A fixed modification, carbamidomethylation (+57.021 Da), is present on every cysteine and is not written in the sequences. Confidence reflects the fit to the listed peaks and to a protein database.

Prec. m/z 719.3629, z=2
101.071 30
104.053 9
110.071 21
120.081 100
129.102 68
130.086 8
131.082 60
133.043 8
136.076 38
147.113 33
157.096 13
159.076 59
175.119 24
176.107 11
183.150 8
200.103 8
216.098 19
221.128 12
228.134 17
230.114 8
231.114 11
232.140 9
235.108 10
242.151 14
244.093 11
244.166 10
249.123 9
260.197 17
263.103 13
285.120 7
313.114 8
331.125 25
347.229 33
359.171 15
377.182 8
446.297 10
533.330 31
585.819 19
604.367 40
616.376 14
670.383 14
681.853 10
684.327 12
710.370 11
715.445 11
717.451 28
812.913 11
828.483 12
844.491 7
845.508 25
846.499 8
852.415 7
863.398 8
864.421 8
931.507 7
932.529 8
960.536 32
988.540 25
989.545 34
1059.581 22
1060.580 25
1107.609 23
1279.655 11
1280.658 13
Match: SAGDFDQLASVSLK
Estimated confidence: near certain
Molecular formula: C62H100N16O23
Precursor mass error: -2.4 ppm
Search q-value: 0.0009
Protein match: Peptidase M16 C-terminal domain-containing protein (NEMVEDRAFT_v1g246739, A7SQB7)
Protein positions: 659-672
Organism: Nematostella vectensis
Precursor neutral mass: 1436.711 Da
Specificity: one end was not made by the enzyme
Order taken from the database: S1-A2
Ions assigned:
101.07 → imm. Q
120.08 → imm. F
129.10 → y1-H2O
130.09 → y1-NH3
131.08 → a2
147.11 → y1
159.08 → b2
216.10 → b3
235.11 → internal DF-CO
242.15 → internal QL
244.09 → internal DQ
260.20 → y2
263.10 → internal DF
313.11 → b4-H2O
331.13 → b4
347.23 → y3
446.30 → y4
533.33 → y5
604.37 → y6
717.45 → y7
828.48 → y8-NH3
845.51 → y8
960.54 → y9
1107.61 → y10
1279.66 → y12
1280.66 → y12 iso1

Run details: Source organism: Nematostella vectensis. The protein sample was treated with trypsin for digestion. Fragment spectra were generated by HCD and measured on Q Exactive.